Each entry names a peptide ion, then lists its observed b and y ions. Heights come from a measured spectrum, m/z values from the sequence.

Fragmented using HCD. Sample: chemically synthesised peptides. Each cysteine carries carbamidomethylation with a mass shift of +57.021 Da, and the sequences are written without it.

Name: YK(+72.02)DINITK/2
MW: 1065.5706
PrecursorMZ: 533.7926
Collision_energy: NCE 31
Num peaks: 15
147.113 48 y1
248.160 43 y2
361.245 11 y3
364.187 35 b2
452.261 11 y7++
460.740 2 b7++
475.287 14 y4
479.214 20 b3
588.372 19 y5
592.298 4 b4
703.398 100 y6
706.341 14 b5
819.425 5 b6
903.515 38 y7
920.472 2 b7

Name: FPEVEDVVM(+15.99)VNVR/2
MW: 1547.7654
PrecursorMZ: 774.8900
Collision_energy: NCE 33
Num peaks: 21
175.119 30 y1
245.128 68 b2
274.187 8 y2
367.205 4 y6++
374.171 80 b3
388.230 21 y3
473.239 17 b4
487.299 25 y4
602.282 9 b5
634.334 36 y5
701.356 37 y12++
717.309 14 b6
733.403 52 y6
816.377 9 b7
832.471 34 y7
915.446 4 b8
947.498 60 y8
1076.541 100 y9
1175.609 70 y10
1304.651 49 y11
1401.704 8 y12

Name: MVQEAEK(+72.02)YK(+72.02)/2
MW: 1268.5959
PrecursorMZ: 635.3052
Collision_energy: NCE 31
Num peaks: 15
219.134 5 y1
231.116 86 b2
359.175 41 b3
391.700 13 y5++
456.221 7 y6++
488.217 11 b4
520.251 10 y7++
526.242 1 b8++
559.254 5 b5
569.785 1 y8++
711.356 66 y4
782.393 91 y5
911.436 100 y6
1039.494 95 y7
1138.563 26 y8

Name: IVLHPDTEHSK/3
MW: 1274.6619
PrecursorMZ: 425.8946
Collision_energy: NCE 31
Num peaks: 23
147.113 8 y1
186.106 1 y3++
213.160 17 b2
301.151 2 y5++
326.244 1 b3
338.195 1 b6++
358.664 1 y6++
371.204 10 y3
407.190 15 y7++
463.303 2 b4
475.720 37 y8++
500.246 3 y4
521.769 1 b9++
532.262 14 y9++
560.355 1 b5
565.285 1 b10++
581.796 31 y10++
601.294 10 y5
716.321 7 y6
776.430 1 b7
813.374 100 y7
905.473 1 b8
950.433 4 y8

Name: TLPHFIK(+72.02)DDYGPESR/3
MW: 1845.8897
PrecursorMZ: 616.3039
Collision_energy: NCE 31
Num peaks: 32
175.119 16 y1
215.139 35 b2
244.627 25 y4++
262.151 32 y2
273.138 17 y5++
298.663 1 b5++
354.669 7 y6++
391.194 13 y3
449.251 6 b4
455.263 3 b7++
488.246 45 y4
512.777 1 b8++
545.268 100 y5
569.754 1 y9++
570.290 4 b9++
596.319 14 b5
680.333 1 b11++
708.331 43 y6
768.360 11 y12++
793.380 1 b13++
816.886 15 y13++
823.358 14 y7
873.428 1 y14++
909.519 5 b7
938.385 25 y8
1024.546 3 b8
1138.501 6 y9
1139.573 20 b9
1251.585 8 y10
1302.636 1 b10
1359.658 1 b11
1398.654 11 y11

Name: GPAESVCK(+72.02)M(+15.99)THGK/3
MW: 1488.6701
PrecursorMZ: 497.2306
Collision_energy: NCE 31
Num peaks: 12
147.113 14 y1
155.081 100 b2
204.134 30 y2
226.119 39 b3
341.193 10 y3
355.161 15 b4
395.200 5 y6++
442.241 12 y4
589.276 32 y5
643.779 10 b11++
716.832 2 y12++
789.392 19 y6